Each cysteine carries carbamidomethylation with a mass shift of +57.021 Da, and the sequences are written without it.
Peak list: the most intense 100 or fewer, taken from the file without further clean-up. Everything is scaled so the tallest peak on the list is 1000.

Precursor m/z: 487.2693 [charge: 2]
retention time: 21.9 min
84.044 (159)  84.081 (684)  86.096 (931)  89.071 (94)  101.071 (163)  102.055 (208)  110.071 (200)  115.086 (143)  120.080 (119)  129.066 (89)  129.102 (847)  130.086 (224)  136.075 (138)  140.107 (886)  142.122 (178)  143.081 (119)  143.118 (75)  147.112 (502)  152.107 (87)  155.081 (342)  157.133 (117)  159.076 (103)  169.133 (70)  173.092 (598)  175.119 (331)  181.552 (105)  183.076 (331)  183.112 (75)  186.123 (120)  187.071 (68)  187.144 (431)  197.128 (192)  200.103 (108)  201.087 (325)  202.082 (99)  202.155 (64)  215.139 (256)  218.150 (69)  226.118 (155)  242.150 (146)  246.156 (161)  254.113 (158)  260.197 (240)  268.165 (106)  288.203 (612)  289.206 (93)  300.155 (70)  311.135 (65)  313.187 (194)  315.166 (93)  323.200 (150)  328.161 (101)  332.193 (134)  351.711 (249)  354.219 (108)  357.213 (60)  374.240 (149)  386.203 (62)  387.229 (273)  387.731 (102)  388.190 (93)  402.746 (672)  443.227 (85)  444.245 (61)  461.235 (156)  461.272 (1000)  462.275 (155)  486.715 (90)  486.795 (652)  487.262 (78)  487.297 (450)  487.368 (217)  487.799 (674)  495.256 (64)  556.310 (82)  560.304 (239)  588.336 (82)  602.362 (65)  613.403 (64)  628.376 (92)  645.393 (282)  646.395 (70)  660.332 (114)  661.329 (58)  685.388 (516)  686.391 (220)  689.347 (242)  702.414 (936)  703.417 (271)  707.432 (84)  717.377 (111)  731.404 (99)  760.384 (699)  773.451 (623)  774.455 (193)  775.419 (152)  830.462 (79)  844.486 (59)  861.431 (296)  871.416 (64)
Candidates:
  EAAGK[+56.0262]SNLK: 90%
PTMs: propionylation on K5; Chemical formula: C41H72N12O15; Calculated monoisotopic mass: 972.5240 Da; Observed mass: 972.524 Da; Residues whose order the peaks leave open: none
Peak identities: 147.112 -> y1; 260.197 -> y2; 374.240 -> y3; 461.272 -> y4; 645.393 -> y5; 323.200 -> y5^2+; 702.414 -> y6; 351.711 -> y6^2+; 773.451 -> y7; 387.229 -> y7^2+; 844.486 -> y8; 201.087 -> b2; 129.102 -> y1-H2O; 130.086 -> y1-NH3; 357.213 -> y3-NH3; 444.245 -> y4-NH3; 685.388 -> y6-NH3; 183.076 -> b2-H2O; 254.113 -> b3-H2O; 311.135 -> b4-H2O; 495.256 -> b5-H2O; 102.055 -> a1; 173.092 -> a2; 200.103 -> internal AAG; 313.187 -> internal AGK[+56.0262]; 315.166 -> internal SNL; 386.203 -> internal K[+56.0262]SN; 443.227 -> internal GK[+56.0262]SN; 84.044 -> imm E-H2O; 84.081 -> imm K-NH3; 86.096 -> imm L/I; 387.731 -> y7^2+ iso1; 462.275 -> y4 iso1; 646.395 -> y5 iso1; 686.391 -> y6-NH3 iso1; 703.417 -> y6 iso1; 774.455 -> y7 iso1

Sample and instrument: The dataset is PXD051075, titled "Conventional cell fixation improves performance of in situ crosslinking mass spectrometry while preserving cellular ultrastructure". Species listed for the study: Escherichia coli and Homo sapiens. The sample: strain: A549; material: cells; treatment: no fixation; dose: 1 mM labeling reagent; time: 30 min labeling; medium: Ham's F-12K with 10% FBS. Proteolysis was carried out with trypsin. Fragmentation: HCD; instrument: Orbitrap Eclipse.